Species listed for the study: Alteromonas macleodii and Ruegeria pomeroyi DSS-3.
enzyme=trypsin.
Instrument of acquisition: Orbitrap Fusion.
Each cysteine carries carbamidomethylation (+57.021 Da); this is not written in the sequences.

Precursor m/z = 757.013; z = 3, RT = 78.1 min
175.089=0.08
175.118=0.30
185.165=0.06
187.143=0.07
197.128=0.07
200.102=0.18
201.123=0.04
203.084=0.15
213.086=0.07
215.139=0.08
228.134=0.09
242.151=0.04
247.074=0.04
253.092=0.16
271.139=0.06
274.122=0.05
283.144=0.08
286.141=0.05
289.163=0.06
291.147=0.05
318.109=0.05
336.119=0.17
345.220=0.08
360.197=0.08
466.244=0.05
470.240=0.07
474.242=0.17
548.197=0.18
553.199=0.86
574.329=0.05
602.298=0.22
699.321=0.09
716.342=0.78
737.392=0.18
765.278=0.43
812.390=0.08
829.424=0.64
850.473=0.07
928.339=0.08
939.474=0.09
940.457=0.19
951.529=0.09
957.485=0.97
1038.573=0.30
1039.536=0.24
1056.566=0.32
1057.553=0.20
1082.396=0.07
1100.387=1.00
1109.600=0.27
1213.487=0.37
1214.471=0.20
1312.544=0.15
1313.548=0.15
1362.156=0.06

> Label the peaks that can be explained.
175.118 y1 +R, 289.163 y2 +N, 360.197 y3 +A, 474.242 y4 +N, 602.298 y5 +Q, 716.342 y6 +N, 829.424 y7 +I, 957.485 y8 +Q, 253.092 b2 +HD, 553.199 b5 +QGD, 765.278 b7 +PD, 928.339 b8 +Y, 1100.387 b10 +GD, 1213.487 b11 +L, 1312.544 b12 +V, 699.321 y6-NH3, 812.390 y7-NH3, 940.457 y8-NH3, 1039.536 y9-NH3, 213.086 DP internal, 228.134 VQ internal, 242.151 QI internal, 286.141 GDL internal, 336.119 DYG internal, 548.197 PDYGD internal, 1313.548 b12 M+1

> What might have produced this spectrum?
HDQGDPDYGDLVQINQNANR
Assignment confidence: 0.99

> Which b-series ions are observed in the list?
b2, b5, b7, b8, b10, b11 and b12.